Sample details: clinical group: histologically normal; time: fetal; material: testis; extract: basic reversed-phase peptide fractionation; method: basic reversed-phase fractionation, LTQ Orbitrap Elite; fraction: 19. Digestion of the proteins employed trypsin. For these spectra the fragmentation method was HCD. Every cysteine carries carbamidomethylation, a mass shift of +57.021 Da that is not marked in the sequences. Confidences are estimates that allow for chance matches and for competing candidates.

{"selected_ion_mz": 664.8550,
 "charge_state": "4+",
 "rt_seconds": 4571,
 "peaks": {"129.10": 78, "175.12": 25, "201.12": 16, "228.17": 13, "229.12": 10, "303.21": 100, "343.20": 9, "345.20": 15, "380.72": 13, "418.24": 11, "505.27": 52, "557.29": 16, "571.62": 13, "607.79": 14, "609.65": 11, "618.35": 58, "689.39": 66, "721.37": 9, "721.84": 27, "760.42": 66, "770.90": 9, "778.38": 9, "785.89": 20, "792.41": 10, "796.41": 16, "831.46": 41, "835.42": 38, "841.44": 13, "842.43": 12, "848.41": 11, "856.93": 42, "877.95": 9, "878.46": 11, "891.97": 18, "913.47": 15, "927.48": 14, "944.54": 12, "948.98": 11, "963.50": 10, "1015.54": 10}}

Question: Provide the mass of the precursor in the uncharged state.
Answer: 2655.391 Da, calculated as (m/z − 1.00728) × 4.

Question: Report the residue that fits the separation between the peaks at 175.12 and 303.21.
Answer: Peak-to-peak difference 128.09; matches lysine (K), residue mass 128.09.

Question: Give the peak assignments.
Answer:
  303.21 y2
  760.42 y7
  689.39 y6
  618.35 y5
  505.27 y4
  856.93 b14(2+)
  831.46 y8
  175.12 y1
  201.12 int(SL)
  913.47 b15(2+)
  345.20 y6(2+)
  841.44 y15(2+)
  380.72 y7(2+)
  571.62 b14(3+)
  944.54 y9
  948.98 b16(2+)
  848.41 b14-17(2+)
  418.24 y3
  792.41 b13(2+)
  229.12 int(DL)
  343.20 int(AALS)

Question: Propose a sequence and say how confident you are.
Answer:
#1 [Carbamyl]-VKDLESLFHRSEVELAAALSDKR: firm